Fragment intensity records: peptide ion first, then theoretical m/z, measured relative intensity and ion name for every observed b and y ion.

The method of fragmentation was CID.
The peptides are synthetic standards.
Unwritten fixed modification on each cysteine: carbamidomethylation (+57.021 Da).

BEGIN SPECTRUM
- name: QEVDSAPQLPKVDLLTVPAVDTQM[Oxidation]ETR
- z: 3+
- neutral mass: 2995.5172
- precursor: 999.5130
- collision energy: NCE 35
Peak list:
357.177  20 (b3)
472.204  10 (b4)
582.272  80 (y10²⁺)
630.273  30 (b6)
631.806  20 (y11²⁺)
680.303  20 (y5)
704.359  20 (b13²⁺)
738.872  10 (y13²⁺)
781.351  50 (y6)
795.414  30 (y14²⁺)
817.443  30 (b15²⁺)
852.927  50 (y15²⁺)
855.384  20 (b8)
867.967  60 (b16²⁺)
896.378  80 (y7)
917.501  320 (b17²⁺)
966.028  10 (b18²⁺)
968.468  60 (b9)
1015.035  20 (y18²⁺)
1066.483  30 (y9)
1071.577  10 (y19²⁺)
1108.594  10 (b21²⁺)
1163.536  1000 (y10)
1184.133  90 (y21²⁺)
1219.652  20 (y22²⁺)
1262.604  50 (y11)
1320.681  30 (y24²⁺)
1363.652  50 (y12)
1370.215  30 (y25²⁺)
1411.710  10 (b26²⁺)
1833.996  20 (b17)
END SPECTRUM

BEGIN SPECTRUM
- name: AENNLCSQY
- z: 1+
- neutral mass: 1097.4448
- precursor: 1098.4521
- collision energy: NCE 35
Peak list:
397.172  13 (y3)
429.173  38 (b4)
542.257  392 (b5)
557.202  367 (y4)
670.286  127 (y5)
702.288  380 (b6)
784.329  76 (y6)
789.320  215 (b7)
898.372  215 (y7)
917.378  1000 (b8)
END SPECTRUM

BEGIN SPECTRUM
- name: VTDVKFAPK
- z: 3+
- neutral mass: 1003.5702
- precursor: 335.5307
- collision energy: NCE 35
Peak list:
147.113  20 (y1)
201.123  60 (b2)
231.639  20 (y4²⁺)
244.166  30 (y2)
272.160  10 (b5²⁺)
295.687  20 (y5²⁺)
315.203  20 (y3)
316.150  230 (b3)
345.221  1000 (y6²⁺)
402.734  390 (y7²⁺)
415.219  10 (b4)
453.258  730 (y8²⁺)
462.271  130 (y4)
590.366  20 (y5)
END SPECTRUM

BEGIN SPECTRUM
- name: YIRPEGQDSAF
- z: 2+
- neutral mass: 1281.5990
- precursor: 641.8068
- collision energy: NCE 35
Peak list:
237.123  30 (y2)
277.155  40 (b2)
433.256  200 (b3)
439.182  20 (y4)
480.233  20 (b8²⁺)
503.733  20 (y9²⁺)
523.749  90 (b9²⁺)
559.267  1000 (b10²⁺)
560.275  20 (y10²⁺)
567.241  10 (y5)
624.262  50 (y6)
659.351  40 (b5)
844.431  70 (b7)
850.358  180 (y8)
959.458  50 (b8)
1006.459  110 (y9)
1046.490  80 (b9)
1117.527  100 (b10)
END SPECTRUM

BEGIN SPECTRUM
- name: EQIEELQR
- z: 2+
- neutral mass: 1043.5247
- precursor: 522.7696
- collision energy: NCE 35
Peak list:
175.119  290 (y1)
258.108  80 (b2)
303.178  540 (y2)
371.193  60 (b3)
394.219  230 (y6²⁺)
416.262  720 (y3)
500.235  50 (b4)
545.304  920 (y4)
674.347  1000 (y5)
742.362  20 (b6)
787.431  440 (y6)
870.420  20 (b7)
END SPECTRUM

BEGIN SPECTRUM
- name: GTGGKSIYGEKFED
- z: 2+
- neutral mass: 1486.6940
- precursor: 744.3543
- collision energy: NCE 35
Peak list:
273.119  20 (b4)
401.214  80 (b5)
410.156  90 (y3)
411.211  20 (b9²⁺)
444.193  20 (y7²⁺)
475.733  20 (b10²⁺)
488.246  60 (b6)
500.735  10 (y8²⁺)
538.251  250 (y4)
539.780  100 (b11²⁺)
544.251  490 (y9²⁺)
601.330  200 (b7)
608.298  80 (y10²⁺)
613.314  390 (b12²⁺)
636.809  60 (y11²⁺)
665.320  320 (y12²⁺)
667.293  70 (y5)
677.836  1000 (b13²⁺)
715.844  30 (y13²⁺)
724.315  290 (y6)
764.394  230 (b8)
821.415  60 (b9)
887.378  410 (y7)
950.458  410 (b10)
1000.462  120 (y8)
1078.553  360 (b11)
1087.494  340 (y9)
1215.589  10 (y10)
1225.621  50 (b12)
1329.632  30 (y12)
END SPECTRUM

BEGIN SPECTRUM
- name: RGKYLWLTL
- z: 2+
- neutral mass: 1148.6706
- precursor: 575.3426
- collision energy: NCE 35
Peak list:
233.150  258 (y2)
342.225  65 (b3)
346.234  48 (y3)
402.729  113 (b6²⁺)
459.271  1000 (b7²⁺)
497.292  32 (y8²⁺)
505.288  97 (b4)
509.795  903 (b8²⁺)
532.313  81 (y4)
618.372  387 (b5)
645.397  32 (y5)
804.452  468 (b6)
917.536  823 (b7)
1018.583  32 (b8)
END SPECTRUM